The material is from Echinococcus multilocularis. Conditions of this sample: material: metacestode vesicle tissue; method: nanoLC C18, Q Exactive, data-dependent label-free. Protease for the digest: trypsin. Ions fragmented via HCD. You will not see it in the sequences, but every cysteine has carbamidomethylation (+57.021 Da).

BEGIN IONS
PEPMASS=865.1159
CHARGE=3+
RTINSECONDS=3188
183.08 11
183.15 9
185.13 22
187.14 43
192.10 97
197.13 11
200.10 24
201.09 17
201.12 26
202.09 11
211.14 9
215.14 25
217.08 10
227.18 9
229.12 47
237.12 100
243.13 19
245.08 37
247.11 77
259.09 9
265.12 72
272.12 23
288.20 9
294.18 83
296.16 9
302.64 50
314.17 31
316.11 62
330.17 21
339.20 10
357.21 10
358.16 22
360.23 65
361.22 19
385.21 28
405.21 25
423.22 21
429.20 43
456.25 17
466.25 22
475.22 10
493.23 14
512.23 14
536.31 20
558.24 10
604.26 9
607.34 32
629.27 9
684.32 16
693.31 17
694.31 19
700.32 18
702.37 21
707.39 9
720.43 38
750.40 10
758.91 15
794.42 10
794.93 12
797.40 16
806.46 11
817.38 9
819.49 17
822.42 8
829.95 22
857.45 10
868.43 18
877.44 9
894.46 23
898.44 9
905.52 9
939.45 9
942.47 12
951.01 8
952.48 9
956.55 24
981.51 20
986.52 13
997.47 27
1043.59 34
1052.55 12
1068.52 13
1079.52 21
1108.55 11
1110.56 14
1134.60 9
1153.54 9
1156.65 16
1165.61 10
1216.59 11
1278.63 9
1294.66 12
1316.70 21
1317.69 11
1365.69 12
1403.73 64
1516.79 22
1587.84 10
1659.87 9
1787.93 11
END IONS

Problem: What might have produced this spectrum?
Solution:
* YTLDEAIEAAISCLSHVLALEFK (prob. 99%)

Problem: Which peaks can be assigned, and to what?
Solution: 237.12: a2 | 294.18: y2 | 247.11: b2-H2O | 265.12: b2 | 1403.73: y12 | 316.11: int DEA | 429.20: int LDEA | 720.43: y6 | 1043.59: y9 | 607.34: y5 | 314.17: int EAI | 385.21: int AIEA | 405.21: y3-H2O | 956.55: y8 | 272.12: int EAA | 894.46: y16^2+ | 1516.79: y13 | 358.16: int LDE | 829.95: y15^2+ | 702.37: y12^2+ | 1316.70: y11 | 330.17: int TLD | 423.22: y3 | 536.31: y4 | 819.49: y7 | 693.31: b6 | 1156.65: y10 | 758.91: y13^2+ | 493.23: b4 | 986.52: y18^2+ | 794.93: y14^2+ isotope | 1108.55: y20^2+ | 1787.93: y16 | 750.40: y13-NH3^2+ | 794.42: y14^2+ | 1587.84: y14 | 475.22: b4-H2O | 604.26: b5-H2O | 296.16: int EAI-H2O | 951.01: y17^2+

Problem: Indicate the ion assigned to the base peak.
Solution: m/z 237.12 is labelled a2, which refers to the first 2 residues (YT), charge 1+, minus CO.

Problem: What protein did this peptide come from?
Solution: Proteasome subunit alpha type-6 (EmuJ_000877400, A0A068YCY5), residues 190 to 212.

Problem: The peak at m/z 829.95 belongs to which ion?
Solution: The peak at m/z 829.95 belongs to y15^2+, i.e. the last 15 residues (AAISCLSHVLALEFK), charge 2+.